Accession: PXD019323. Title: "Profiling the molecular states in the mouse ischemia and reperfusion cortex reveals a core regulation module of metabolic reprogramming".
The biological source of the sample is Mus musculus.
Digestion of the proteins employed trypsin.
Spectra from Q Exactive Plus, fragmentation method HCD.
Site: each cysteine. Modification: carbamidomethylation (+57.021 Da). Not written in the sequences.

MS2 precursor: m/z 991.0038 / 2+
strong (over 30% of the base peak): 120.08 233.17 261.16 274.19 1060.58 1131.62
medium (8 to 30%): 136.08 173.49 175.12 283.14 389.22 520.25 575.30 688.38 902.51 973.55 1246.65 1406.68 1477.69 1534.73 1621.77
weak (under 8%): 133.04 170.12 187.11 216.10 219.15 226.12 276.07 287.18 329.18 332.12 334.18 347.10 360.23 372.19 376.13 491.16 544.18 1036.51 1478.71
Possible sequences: {"LFVSGACDASAK(hib)LWDVR": "90%"}
Modifications: hydroxyisobutyrylation on K12 | Molecular formula: C88H137N23O27S | Calculated mass: 1979.9775 Da | Precursor mass error: +7.8 ppm | Backbone bonds with an ion: 13 of 16 | Protein match: Guanine nucleotide-binding protein G(I)/G(S)/G(T) subunit beta-1 (Gnb1, P62874) | Order taken from the database: L1-F2, G5-C7
Peak assignments: F immonium at 120.08 | C(cam) immonium at 133.04 | y(1) at 175.12 | internal VS at 187.11 | internal SGA at 216.10 | a(2) at 233.17 | b(2) at 261.16 | y(2) at 274.19 | internal CD at 276.07 | internal FVS at 334.18 | internal ACD at 347.10 | b(3) at 360.23 | y(3)-NH3 at 372.19 | internal SGAC at 376.13 | y(3) at 389.22 | y(4) at 575.30 | y(5) at 688.38 | y(6) at 902.51 | y(7) at 973.55 | y(8) at 1060.58 | y(9) at 1131.62 | y(10) at 1246.65 | y(13) at 1534.73 | y(14) at 1621.77